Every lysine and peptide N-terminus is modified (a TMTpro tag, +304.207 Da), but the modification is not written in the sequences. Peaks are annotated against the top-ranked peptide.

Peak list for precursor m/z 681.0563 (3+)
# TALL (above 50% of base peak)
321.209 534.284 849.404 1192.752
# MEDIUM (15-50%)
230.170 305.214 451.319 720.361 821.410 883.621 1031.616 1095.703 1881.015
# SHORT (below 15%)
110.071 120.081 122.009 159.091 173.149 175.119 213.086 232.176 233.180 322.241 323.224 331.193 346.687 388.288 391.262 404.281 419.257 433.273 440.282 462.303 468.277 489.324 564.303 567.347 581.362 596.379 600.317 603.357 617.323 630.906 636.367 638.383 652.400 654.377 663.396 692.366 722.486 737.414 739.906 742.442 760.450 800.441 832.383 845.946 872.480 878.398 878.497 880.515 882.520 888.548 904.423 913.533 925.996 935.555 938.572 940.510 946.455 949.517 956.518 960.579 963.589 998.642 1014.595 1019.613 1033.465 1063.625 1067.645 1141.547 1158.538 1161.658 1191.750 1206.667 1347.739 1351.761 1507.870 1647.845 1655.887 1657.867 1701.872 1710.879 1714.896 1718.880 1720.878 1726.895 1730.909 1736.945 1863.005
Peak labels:
y5: 1192.752
b4: 849.404
b2: 534.284
y2: 883.621
y1: 451.319
b3: 720.361
tag ion: 305.214
y4: 1095.703
a4: 821.410
b1: 419.257
b7: 1158.538
a3: 692.366
y7: 1507.870
imm. W: 159.091
internal PPDK: 742.442
b5: 946.455
y3: 998.642
b4-NH3: 832.383
a1: 391.262
internal PD: 213.086
y6-H2O 2+: 652.400
Proposed sequence: NDWEPPDKK (confidence 0.99)
Formula: C74[13C]21H148N16[15N]6O26; Precursor mass error: +0.4 ppm; Share of listed intensity explained: 47%; Backbone bonds with an ion: 8 of 8; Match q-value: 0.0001; Species: Mus musculus; Residues whose order the peaks leave open: none

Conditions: The sample derives from Mus musculus. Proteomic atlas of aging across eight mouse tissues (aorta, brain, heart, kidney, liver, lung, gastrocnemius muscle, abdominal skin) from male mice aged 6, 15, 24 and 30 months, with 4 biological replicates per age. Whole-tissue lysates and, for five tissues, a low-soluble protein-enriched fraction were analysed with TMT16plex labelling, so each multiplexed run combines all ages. Conditions of this sample: strain: C57BL/6J; genotype: wild type; mixed in run: ages 6, 15, 24 and 30 months. Protease: trypsin. The measurements were made on Orbitrap Fusion Lumos.